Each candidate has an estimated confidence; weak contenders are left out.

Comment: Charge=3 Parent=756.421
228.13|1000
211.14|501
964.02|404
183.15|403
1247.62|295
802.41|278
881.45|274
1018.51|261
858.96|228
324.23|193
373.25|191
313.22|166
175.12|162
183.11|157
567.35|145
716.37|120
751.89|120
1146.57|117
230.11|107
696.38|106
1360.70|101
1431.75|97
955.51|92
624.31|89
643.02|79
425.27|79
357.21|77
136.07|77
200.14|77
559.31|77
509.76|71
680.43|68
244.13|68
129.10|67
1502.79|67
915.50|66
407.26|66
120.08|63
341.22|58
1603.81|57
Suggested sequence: AGVLPLLTAAITQHGQHADVVR
How sure: confident, 99%
Modifications: none
Elemental formula: C100H167N31O29
Calculated mass: 2266.2546 Da
Cleavages seen: 16 of 21
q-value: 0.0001
Source protein: Armadillo repeat-containing protein 6 (Armc6, Q8BNU0)
Protein's organism: Mus musculus
Precursor neutral mass: 2266.241 Da
Stretches of unproven order: A1-V3, G15-Q16, A18-D19
Matched peaks: 228.13 = b3, 211.14 = int(LP), 964.02 = y18(2+), 183.15 = int(LP-28), 1247.62 = y11, 802.41 = y15(2+), 881.45 = y8, 1018.51 = y9, 858.96 = y16(2+), 324.23 = int(LPL), 373.25 = y3, 313.22 = a4, 175.12 = y1, 567.35 = int(PLLTAA), 716.37 = y13(2+), 751.89 = y14(2+), 1146.57 = y10, 230.11 = int(TQ), 696.38 = y6, 1360.70 = y12, 1431.75 = y13, 955.51 = y18-17(2+), 624.31 = y11(2+), 425.27 = int(PLLT), 357.21 = int(LTAA), 200.14 = a3, 559.31 = y5, 509.76 = y9(2+), 244.13 = int(TAA), 1502.79 = y14, 915.50 = y17(2+), 341.22 = b4, 1603.81 = y15

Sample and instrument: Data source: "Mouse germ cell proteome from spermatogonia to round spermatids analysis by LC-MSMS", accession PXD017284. Taxonomy: Mus musculus. Sample conditions: material: male germ cells; fraction: fraction 5. The proteins underwent trypsin digestion. Fragmentation by HCD; spectra measured on Q Exactive HF.